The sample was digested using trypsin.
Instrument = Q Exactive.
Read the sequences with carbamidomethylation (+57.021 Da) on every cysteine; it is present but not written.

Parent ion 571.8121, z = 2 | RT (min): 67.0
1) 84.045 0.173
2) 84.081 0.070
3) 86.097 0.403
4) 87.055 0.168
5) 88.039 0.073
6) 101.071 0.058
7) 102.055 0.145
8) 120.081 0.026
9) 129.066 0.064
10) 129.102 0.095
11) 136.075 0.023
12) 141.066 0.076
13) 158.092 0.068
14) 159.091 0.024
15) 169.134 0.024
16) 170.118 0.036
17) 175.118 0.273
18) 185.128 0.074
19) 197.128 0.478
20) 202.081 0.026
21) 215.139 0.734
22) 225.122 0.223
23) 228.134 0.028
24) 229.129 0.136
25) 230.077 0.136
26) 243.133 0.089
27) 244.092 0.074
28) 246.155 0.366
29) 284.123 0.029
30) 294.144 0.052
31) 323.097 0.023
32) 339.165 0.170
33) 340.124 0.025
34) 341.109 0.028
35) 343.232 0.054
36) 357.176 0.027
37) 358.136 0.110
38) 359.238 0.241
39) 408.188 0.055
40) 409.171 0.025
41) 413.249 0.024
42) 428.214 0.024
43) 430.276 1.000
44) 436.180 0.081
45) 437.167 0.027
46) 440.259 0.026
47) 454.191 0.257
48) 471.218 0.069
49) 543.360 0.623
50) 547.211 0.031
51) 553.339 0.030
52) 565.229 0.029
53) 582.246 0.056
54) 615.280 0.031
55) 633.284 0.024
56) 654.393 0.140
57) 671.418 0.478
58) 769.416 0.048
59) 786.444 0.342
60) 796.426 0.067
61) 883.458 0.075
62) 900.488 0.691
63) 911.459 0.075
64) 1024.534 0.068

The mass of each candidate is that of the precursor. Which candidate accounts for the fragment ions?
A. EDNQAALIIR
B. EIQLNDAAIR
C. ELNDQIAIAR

ELNDQIAIAR (C). In terms of matched b and y ions, the counts are 1 for A, 5 for B and 10 for C.

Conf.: confident
Peak assignments:
imm(E-H2O): 84.05
imm(L/I): 86.10
imm(N): 87.06
imm(D): 88.04
imm(Q): 101.07
a1: 102.06
y1-NH3: 158.09
y1: 175.12
int IA: 185.13
int ND-CO: 202.08
a2: 215.14
b2-H2O: 225.12
int LN: 228.13
y2-NH3: 229.13
int ND: 230.08
b2: 243.13
int DQ: 244.09
y2: 246.16
b3-H2O: 339.17
b3: 357.18
int NDQ: 358.14
y3: 359.24
y4-NH3: 413.25
int DQIA: 428.21
y4: 430.28
b4-H2O: 454.19
int LNDQ: 471.22
y5: 543.36
b5-H2O: 582.25
y6-NH3: 654.39
y6: 671.42
y7-NH3: 769.42
y7: 786.44
y8-NH3: 883.46
y8: 900.49